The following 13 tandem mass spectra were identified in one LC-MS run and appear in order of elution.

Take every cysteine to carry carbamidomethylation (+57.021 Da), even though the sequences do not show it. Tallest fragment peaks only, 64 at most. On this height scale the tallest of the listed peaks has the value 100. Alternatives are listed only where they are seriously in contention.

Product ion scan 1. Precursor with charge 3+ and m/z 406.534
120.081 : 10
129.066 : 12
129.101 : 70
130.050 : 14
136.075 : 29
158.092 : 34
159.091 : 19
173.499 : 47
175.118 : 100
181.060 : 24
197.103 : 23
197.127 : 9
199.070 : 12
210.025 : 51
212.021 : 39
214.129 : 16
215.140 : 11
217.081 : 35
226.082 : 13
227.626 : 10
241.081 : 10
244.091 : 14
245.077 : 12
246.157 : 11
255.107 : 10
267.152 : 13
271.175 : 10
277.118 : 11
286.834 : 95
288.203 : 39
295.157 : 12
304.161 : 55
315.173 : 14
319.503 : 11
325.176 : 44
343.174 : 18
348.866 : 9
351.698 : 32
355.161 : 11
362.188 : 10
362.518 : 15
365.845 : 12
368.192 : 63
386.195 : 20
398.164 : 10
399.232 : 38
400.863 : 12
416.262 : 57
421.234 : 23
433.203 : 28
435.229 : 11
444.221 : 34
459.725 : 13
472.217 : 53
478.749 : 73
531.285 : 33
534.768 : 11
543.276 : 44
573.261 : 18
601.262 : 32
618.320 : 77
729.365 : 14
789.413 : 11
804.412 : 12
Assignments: y1-17 (158.092); y1 (175.118); a2 (217.081); b2 (245.077); y6^3 (286.834); y4^2 (295.157); y2 (304.161); y7^3 (325.176); y5^2 (351.698); y8^3 (368.192); LRE internal (399.232); precursor-17^3 (400.863); y6-17^2 (421.234); y3 (433.203); y7-17^2 (478.749); y8-17^2 (543.276)
What it could be: {"DEDRLREER": "99%"}
Mods: none; Elemental formula: C47H80N18O20; Cleavages seen: 8 of 8; Source protein: Epsin-1 (Epn1, Q80VP1); Protein positions: 136-144

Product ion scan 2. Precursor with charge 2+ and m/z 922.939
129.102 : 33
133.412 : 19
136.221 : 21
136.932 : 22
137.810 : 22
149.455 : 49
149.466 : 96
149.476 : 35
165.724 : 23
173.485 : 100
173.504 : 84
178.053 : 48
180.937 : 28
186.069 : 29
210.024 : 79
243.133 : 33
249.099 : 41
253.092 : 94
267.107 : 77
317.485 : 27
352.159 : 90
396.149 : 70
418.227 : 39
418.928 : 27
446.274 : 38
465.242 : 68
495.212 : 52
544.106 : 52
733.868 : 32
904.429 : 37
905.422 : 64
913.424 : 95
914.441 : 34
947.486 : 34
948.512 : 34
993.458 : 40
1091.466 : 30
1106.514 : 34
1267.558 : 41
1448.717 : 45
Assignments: y1-18 (129.102); b2 (253.092); b3 (352.159); b4 (465.242); y8-17 (904.429); precursor-17^2 (914.441); y11 (1267.558)
What it could be: {"DHVLLCEGEDSKSDLK": "90%"}
Mods: only the fixed ones; Elemental formula: C76H125N21O30S; Cleavages seen: 4 of 15

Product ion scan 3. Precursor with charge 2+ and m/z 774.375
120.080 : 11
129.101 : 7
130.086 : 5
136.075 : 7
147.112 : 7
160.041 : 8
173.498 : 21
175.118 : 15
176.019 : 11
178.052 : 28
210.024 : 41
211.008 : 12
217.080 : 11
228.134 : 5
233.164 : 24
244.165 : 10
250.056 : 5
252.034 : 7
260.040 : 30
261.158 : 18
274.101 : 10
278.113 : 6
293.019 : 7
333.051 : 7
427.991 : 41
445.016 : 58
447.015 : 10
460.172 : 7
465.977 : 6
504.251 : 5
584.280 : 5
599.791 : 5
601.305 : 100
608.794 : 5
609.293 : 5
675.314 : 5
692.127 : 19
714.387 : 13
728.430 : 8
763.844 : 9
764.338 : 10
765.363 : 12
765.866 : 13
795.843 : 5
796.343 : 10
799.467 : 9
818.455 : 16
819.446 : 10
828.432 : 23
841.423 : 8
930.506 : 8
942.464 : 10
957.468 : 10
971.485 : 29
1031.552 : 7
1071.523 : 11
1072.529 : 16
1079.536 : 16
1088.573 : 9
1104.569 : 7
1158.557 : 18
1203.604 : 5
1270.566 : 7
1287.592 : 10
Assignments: Imm-F (120.080); y1 (175.118); a2 (233.164); b2 (261.158); y4 (504.251); y5-17 (584.280); y5 (601.305); y6 (714.387); precursor-18^2 (765.363); precursor-17^2 (765.866); y7 (828.432); y8 (957.468); y9 (1071.523); y10 (1158.557); y11-17 (1270.566); y11 (1287.592)
What it could be: {"LFESNENLPSNQR": "99%"}
Mods: none; Elemental formula: C65H102N20O24; Cleavages seen: 9 of 12; Source protein: NEDD4-binding protein 1 (N4bp1, Q6A037); Protein positions: 140-152

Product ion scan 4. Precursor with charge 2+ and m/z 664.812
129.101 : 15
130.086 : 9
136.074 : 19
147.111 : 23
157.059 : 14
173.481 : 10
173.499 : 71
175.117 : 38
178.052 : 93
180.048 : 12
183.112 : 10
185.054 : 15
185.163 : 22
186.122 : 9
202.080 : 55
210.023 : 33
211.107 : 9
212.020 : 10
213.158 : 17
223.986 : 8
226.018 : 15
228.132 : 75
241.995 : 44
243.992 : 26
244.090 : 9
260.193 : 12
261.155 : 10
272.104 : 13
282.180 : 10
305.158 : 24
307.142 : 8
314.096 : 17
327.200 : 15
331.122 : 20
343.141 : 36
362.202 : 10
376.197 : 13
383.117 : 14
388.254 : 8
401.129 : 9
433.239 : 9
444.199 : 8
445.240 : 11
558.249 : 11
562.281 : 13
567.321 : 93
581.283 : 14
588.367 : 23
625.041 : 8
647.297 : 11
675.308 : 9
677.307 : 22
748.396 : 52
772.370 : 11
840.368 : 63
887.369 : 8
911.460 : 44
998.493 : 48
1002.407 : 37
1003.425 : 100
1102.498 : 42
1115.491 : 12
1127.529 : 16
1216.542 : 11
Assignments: y1-18 (129.101); y1-17 (130.086); Imm-Y (136.074); y1 (147.111); b2-17 (185.054); b2 (202.080); y2 (260.193); b3-17 (314.096); b3 (331.122); y3 (388.254); b4-17 (401.129); y5 (588.367); y6 (748.396); y7 (911.460); y8 (998.493); y9 (1127.529)
What it could be: {"SNESYCSLQIK": "99%"}
Mods: only the fixed ones; Elemental formula: C55H89N15O21S; Cleavages seen: 8 of 10; Source protein: Cap-specific mRNA (nucleoside-2'-O-)-methyltransferase 1 (Cmtr1, Q9DBC3); Protein positions: 498-508

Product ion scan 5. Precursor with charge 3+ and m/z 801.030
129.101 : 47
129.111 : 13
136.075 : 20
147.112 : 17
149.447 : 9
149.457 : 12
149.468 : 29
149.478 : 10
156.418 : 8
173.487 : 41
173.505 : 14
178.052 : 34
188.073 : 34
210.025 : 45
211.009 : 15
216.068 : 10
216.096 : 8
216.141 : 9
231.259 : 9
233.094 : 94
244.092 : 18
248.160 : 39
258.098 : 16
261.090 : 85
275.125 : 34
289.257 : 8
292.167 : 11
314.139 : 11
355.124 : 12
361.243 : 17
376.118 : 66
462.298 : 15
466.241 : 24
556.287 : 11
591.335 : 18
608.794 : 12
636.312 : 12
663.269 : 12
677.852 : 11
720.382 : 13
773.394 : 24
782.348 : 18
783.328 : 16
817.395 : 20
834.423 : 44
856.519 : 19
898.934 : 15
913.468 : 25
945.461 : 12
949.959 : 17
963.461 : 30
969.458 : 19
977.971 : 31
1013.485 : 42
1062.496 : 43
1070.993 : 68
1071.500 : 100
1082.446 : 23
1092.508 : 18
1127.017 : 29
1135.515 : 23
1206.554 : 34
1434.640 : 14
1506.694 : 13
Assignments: y1-18 (129.101); Imm-Y (136.075); y1 (147.112); NE-28 internal (216.096); a2 (233.094); NE internal (244.092); y2 (248.160); b2 (261.090); YK internal (292.167); y3 (361.243); b3 (376.118); y4 (462.298); y5 (591.335); y6 (720.382); y14^2 (817.395); y7 (834.423); y15^2 (898.934); y8-18 (945.461); y8 (963.461); y17-17^2 (969.458); y17^2 (977.971); y18^2 (1013.485); y19-17^2 (1062.496); y19^2 (1070.993); y19^2 iso1 (1071.500); b10 (1082.446); y9 (1092.508); y20-17^2 (1127.017); y20^2 (1135.515); y10 (1206.554); y12 (1434.640)
What it could be: {"MEDAGTYKADINEENEETITK": "99%"}
Mods: none; Elemental formula: C99H157N25O42S; Cleavages seen: 18 of 20; Source protein: SLAM family member 5 (Cd84, Q18PI6); Protein positions: 99-119

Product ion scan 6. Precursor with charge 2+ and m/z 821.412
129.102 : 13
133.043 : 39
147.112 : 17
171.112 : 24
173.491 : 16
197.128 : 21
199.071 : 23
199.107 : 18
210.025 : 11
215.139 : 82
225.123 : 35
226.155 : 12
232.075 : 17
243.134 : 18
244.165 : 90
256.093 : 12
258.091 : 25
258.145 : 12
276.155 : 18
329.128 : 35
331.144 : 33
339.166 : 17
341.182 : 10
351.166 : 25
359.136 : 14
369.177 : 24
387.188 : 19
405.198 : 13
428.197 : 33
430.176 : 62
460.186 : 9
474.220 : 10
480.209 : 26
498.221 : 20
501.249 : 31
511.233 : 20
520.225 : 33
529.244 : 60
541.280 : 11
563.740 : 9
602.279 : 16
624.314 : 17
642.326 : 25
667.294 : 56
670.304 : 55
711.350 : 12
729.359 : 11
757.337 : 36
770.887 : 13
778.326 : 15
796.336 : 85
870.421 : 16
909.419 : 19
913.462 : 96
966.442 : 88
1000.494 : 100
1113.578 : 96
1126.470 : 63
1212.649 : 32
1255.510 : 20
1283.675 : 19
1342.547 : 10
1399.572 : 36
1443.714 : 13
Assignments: y1-18 (129.102); Imm-C(cam) (133.043); y1 (147.112); a2 (171.112); TI-18 internal (197.128); b2 (199.107); TI internal (215.139); y2-18 (226.155); CA internal (232.075); y2 (244.165); PC internal (258.091); PCA internal (329.128); a3 (331.144); y3-18 (341.182); b3 (359.136); PCAV internal (428.197); b4 (430.176); y4 (474.220); a5 (501.249); b5-18 (511.233); b5 (529.244); PCAVL internal (541.280); y5 (602.279); b6-18 (624.314); b6 (642.326); PTIQDD internal (670.304); b7-18 (711.350); b7 (729.359); y14^2 (770.887); y8 (913.462); y9 (1000.494); y10 (1113.578); y11 (1212.649); y12 (1283.675); y13 (1443.714)
What it could be: {"TPCAVLSPTIQDDPK": "99%"}
Mods: only the fixed ones; Elemental formula: C70H116N18O25S; Cleavages seen: 11 of 14; Source protein: Nitric oxide synthase, inducible (Nos2, P29477); Protein positions: 31-45
Likely interfering peptide: ELGSECGIEFDEEK, 2+, precursor 821.35. Ions: b2 (243.134); y2 (276.155); b4 (387.188); y3 (405.198); y4 (520.225); y5 (667.294); y6 (796.336); y7 (909.419); y8 (966.442); y9 (1126.470); y10 (1255.510); y11 (1342.547); y12 (1399.572)

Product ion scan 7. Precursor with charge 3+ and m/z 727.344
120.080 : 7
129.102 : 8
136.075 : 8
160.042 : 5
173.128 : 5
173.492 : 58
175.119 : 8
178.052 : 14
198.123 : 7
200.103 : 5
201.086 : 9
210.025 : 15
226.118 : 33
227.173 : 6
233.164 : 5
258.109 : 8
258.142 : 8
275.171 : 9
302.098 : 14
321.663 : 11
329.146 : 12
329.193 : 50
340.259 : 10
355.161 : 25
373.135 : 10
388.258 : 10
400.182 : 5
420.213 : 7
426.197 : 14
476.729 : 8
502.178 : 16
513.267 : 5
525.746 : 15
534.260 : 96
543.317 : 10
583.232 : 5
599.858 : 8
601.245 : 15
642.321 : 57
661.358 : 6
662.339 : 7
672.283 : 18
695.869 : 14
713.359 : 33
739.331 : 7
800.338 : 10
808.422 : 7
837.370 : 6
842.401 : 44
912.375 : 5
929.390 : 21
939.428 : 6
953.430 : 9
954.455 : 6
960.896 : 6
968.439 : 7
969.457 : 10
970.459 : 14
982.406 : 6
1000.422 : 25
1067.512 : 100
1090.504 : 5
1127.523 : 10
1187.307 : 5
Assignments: y1 (175.119); PQ-28 internal (198.123); AQ internal (200.103); EA internal (201.086); PQ internal (226.118); QE internal (258.109); b3 (302.098); y6^2 (321.663); AQE internal (329.146); y3 (329.193); PQE internal (355.161); b4 (373.135); AQEA internal (400.182); PQEA internal (426.197); y9-18^2 (476.729); b5 (502.178); y10-17^2 (525.746); y10^2 (534.260); b6-18 (583.232); b6 (601.245); y6 (642.321); b7 (672.283); y7 (713.359); b8 (800.338); y8 (842.401); b9 (929.390); y9-17 (953.430); y9 (970.459); b10-18 (982.406); b10 (1000.422); y10 (1067.512); precursor^2 (1090.504)
What it could be: {"DGEAEVAQEAIPQEAPTDGPR": "99%"}
Mods: none; Elemental formula: C90H142N26O37; Cleavages seen: 15 of 20; Source protein: EH domain-binding protein 1-like protein 1 (Ehbp1l1, Q99MS7); Protein positions: 1394-1414

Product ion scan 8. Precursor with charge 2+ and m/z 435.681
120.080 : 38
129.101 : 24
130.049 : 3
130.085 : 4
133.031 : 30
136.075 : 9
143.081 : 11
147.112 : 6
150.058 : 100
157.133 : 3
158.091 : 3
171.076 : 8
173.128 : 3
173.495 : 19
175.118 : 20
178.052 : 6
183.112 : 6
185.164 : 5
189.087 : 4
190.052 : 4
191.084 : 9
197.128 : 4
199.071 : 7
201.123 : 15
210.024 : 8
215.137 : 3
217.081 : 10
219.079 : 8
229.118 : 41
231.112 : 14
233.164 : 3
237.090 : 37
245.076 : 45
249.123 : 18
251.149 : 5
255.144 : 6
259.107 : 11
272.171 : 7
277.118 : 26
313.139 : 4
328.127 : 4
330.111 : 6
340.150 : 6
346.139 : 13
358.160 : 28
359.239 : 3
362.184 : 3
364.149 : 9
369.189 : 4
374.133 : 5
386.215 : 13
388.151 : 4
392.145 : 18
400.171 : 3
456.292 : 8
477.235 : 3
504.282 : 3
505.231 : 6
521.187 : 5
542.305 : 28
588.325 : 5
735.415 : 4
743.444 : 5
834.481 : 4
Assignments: Imm-F (120.080); y1 (150.058); a2 (201.123); y2-18 (219.079); b2 (229.118); y2 (237.090); b3-18 (340.150); FES-18 internal (346.139); b3 (358.160); FES internal (364.149); DEF-18 internal (374.133); DEF internal (392.145); a4 (477.235); b4 (505.231); DEFE internal (521.187)
What it could be: {"IDEFESM": "90%"}
Mods: none; Elemental formula: C37H55N7O15S; Cleavages seen: 5 of 6

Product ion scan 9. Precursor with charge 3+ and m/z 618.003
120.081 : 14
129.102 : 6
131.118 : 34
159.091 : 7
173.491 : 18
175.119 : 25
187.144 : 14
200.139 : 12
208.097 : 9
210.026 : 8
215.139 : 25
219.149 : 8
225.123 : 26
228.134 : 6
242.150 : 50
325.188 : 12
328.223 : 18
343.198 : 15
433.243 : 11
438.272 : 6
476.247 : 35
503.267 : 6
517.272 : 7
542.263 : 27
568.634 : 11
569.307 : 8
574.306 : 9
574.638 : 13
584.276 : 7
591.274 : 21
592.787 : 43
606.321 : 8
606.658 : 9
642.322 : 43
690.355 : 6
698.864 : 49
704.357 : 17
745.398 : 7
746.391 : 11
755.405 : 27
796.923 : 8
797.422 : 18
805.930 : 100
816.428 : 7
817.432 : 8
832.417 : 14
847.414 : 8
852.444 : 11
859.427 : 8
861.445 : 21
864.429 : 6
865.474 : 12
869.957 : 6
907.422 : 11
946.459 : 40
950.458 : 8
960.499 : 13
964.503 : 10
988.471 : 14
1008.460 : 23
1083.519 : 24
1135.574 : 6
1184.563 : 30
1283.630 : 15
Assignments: y1 (175.119); TL-28 internal (187.144); TL internal (215.139); b2-17 (225.123); b2 (242.150); b3-18 (325.188); TLI internal (328.223); b3 (343.198); b4-18 (438.272); y4 (476.247); y9^2 (542.263); y10-17^2 (584.276); y5 (591.274); y10^2 (592.787); y11^2 (642.322); y12-17^2 (690.355); y12^2 (698.864); y6 (704.357); y13^2 (755.405); y14-18^2 (796.923); y14-17^2 (797.422); y14^2 (805.930); y7 (832.417); y15-17^2 (861.445); y15^2 (869.957); y8 (946.459); y9 (1083.519); y10 (1184.563); y11 (1283.630)
What it could be: {"LQTLIVTHNQLDSVDR": "99%"}
Mods: none; Elemental formula: C79H134N24O27; Cleavages seen: 13 of 15; Source protein: Leucine-rich repeat-containing protein 25 (Lrrc25, Q8K1T1); Protein positions: 91-106

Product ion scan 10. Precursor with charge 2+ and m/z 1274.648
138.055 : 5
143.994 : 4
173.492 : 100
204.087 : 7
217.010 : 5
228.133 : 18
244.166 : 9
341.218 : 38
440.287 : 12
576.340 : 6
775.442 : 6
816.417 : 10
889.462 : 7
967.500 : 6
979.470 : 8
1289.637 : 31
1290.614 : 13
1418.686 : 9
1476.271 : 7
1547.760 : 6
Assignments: b2 (228.133); y2 (244.166); b3 (341.218); b4 (440.287); b7 (775.442); y7 (816.417); b8 (889.462); y8 (979.470); y11 (1289.637); y12 (1418.686)
What it could be: {"VQLVYATNIQEPNVYSEVQEPK": "90%"}
Mods: none; Elemental formula: C114H178N28O38; Cleavages seen: 10 of 21; Source protein: Leupaxin (Lpxn, Q99N69); Protein positions: 58-79

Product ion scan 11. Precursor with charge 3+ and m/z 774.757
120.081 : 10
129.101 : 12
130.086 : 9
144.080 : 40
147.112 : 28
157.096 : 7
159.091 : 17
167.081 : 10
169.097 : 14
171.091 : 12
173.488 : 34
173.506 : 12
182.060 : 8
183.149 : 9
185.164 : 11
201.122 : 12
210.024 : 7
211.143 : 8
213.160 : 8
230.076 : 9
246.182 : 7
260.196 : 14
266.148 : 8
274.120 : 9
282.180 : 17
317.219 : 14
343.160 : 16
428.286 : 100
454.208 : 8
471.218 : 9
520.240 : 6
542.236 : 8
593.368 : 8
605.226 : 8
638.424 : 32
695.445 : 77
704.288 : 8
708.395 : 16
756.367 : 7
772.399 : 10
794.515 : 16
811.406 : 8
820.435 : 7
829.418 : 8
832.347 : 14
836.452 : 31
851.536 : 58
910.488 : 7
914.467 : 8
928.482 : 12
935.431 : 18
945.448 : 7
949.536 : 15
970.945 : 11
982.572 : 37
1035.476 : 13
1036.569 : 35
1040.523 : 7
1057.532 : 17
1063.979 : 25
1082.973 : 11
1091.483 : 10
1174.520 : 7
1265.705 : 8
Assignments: y1-18 (129.101); y1-17 (130.086); y1 (147.112); GV internal (157.096); Imm-W (159.091); PA internal (169.097); PI-28 internal (183.149); a2 (185.164); PI internal (211.143); b2 (213.160); y2 (260.196); SW internal (274.120); b3-18 (282.180); y4 (428.286); y6 (638.424); y7 (695.445); b7 (772.399); y8 (794.515); b8-18 (811.406); b8 (829.418); y9 (851.536); b9-18 (910.488); b9 (928.482); y10 (982.572); b10 (1057.532)
What it could be: {"IVSWSQAGVEPSVMGVGPIPAIK": "99%"}
Mods: none; Elemental formula: C106H172N26O30S; Cleavages seen: 13 of 22

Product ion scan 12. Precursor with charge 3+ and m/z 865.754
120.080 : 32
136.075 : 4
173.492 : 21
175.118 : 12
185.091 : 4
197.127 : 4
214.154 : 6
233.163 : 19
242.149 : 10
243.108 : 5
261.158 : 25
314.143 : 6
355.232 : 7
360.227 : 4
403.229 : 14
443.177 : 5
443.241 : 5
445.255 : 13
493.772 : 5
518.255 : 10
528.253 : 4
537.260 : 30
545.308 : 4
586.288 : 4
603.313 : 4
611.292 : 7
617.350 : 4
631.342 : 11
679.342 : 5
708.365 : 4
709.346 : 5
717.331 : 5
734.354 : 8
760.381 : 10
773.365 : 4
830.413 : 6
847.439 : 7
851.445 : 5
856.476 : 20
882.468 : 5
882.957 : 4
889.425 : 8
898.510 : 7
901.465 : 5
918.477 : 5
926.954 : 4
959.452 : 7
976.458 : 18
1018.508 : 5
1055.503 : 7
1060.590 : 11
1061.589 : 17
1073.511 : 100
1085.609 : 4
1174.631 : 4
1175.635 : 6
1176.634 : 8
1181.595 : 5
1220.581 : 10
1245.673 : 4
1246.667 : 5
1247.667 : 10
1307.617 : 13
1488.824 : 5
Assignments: Imm-F (120.080); y1 (175.118); PS internal (185.091); a2 (233.163); NQ internal (243.108); b2 (261.158); b3 (360.227); y3 (403.229); PSEE internal (443.177); y4 (518.255); y9-18^2 (528.253); y9^2 (537.260); b5-17 (586.288); b5 (603.313); y5 (631.342); b6-17 (717.331); b6 (734.354); y6 (760.381); y13-18^2 (773.365); b7-17 (830.413); b7 (847.439); y7 (889.425); b8 (918.477); y8 (976.458); y9-18 (1055.503); y9 (1073.511); y10 (1220.581); y11 (1307.617)
What it could be: {"FLVENMLANQQSFPSEEIDLDR": "99%"}
Mods: none; Elemental formula: C113H175N29O39S; Cleavages seen: 16 of 21; Source protein: Ras-related protein Rab-32 (Rab32, Q9CZE3); Protein positions: 185-206

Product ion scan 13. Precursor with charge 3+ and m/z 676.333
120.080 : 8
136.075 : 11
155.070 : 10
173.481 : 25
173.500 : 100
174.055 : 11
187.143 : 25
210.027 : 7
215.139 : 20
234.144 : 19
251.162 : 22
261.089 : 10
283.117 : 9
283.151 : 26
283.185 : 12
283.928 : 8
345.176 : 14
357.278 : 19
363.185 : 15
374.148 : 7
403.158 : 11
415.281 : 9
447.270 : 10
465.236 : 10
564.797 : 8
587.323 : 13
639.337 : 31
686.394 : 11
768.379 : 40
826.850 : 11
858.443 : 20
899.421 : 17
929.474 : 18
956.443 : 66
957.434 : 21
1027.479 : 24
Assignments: Imm-Y (136.075); a2 (187.143); b2 (215.139); y2 (234.144); ME internal (261.089); y3-18 (345.176); y3 (363.185); b5 (587.323); y5 (639.337); b6 (686.394); y6 (768.379); b8 (858.443); y7 (899.421); b9 (929.474); y8 (956.443); y9 (1027.479)
What it could be: {"TLLQMVGDAAAGMEYLESK": "99%"}
Mods: none; Elemental formula: C87H143N21O30S2; Cleavages seen: 12 of 18; Source protein: Tyrosine-protein kinase Fes/Fps (Fes, P16879); Protein positions: 659-677

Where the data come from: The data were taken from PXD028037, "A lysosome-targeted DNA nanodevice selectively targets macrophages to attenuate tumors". The sample analysed here came from Mus musculus. The study asks why tumor-associated macrophages cross-present antigens poorly, linking this to hyperactive lysosomal cysteine protease activity, and tests a lysosome-targeted DNA nanodevice (E64-DNA) that inhibits these proteases in mouse tumor models. Proteomics compared whole-cell lysates of M1 and M2 bone marrow-derived macrophages and sorted M1-like and M2-like tumor-associated macrophages. The peptides result from digestion with trypsin. Measured on Orbitrap Fusion Lumos (HCD).